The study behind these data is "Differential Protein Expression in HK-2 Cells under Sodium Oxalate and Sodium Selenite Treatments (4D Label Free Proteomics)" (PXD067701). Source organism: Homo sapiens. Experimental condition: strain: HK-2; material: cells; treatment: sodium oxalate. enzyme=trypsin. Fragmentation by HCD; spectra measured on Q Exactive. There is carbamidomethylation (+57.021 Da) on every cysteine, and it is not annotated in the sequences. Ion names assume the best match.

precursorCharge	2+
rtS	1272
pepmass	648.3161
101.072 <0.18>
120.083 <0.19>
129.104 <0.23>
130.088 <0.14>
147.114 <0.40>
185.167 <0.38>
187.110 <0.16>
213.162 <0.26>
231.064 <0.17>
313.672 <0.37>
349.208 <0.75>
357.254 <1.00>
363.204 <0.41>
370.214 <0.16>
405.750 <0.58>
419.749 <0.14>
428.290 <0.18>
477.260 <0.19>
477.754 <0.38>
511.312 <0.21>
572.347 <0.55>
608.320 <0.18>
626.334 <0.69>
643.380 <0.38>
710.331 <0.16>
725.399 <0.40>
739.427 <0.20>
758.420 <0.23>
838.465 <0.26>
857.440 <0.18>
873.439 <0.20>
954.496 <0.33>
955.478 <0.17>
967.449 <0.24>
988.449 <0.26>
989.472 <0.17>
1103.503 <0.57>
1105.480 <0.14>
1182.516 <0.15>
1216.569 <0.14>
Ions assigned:
710.331 y5
967.449 y7 +EQ
1182.516 y9 +SQ
1103.503 b9-H2O
101.072 immonium Q
120.083 immonium F
Interpretation: ISQEQMQEFR (45%); else other (55%)
Precursor neutral mass: 1294.618 Da